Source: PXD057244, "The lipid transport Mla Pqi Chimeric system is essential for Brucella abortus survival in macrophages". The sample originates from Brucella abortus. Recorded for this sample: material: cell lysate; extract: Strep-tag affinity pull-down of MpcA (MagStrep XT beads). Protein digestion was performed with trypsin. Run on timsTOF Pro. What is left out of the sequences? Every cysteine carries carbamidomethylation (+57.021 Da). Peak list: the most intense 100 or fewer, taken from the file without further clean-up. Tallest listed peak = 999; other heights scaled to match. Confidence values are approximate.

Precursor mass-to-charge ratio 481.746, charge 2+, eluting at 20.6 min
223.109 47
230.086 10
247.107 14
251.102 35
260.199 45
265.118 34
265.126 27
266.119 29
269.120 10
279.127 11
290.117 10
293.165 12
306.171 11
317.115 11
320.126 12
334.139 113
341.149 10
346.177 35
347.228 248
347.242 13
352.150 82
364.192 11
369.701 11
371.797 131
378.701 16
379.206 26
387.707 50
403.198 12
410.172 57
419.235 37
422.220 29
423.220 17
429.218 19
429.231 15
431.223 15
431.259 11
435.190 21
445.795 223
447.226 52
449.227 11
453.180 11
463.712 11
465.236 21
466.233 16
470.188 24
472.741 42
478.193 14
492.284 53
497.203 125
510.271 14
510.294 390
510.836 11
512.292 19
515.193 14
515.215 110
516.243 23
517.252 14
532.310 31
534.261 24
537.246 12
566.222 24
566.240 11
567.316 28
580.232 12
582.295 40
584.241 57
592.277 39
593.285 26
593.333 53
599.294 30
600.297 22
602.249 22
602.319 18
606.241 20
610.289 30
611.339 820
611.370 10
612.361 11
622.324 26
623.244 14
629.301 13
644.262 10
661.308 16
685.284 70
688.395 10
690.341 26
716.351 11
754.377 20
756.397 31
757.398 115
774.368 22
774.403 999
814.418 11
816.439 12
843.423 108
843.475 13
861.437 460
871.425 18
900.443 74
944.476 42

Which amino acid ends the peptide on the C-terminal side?
Lysine, written K.

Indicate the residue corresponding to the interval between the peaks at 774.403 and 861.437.
Delta = 87.034; match: serine (S) (residue mass 87.032).

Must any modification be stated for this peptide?
None.

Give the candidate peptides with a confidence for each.
TSYTYSLK, 0.99

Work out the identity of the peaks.
260.199	y2
347.228	y3
510.294	y4
611.339	y5
306.171	y5++
774.403	y6
387.707	y6++
861.437	y7
431.223	y7++
352.150	b3
492.284	y4-H2O
593.333	y5-H2O
756.397	y6-H2O
378.701	y6-H2O++
843.423	y7-H2O
422.220	y7-H2O++
334.139	b3-H2O
435.190	b4-H2O
685.284	b6-H2O
472.741	p-H2O++
223.109	internal SY-CO
247.107	internal YT-H2O
251.102	internal SY
265.118	internal YT
465.236	internal TYSL
515.215	internal SYTY

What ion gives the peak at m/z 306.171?
The annotation at m/z 306.171 is y5++, which stands for the last 5 residues (TYSLK), charge 2+.

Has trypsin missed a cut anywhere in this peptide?
Missed sites: 0.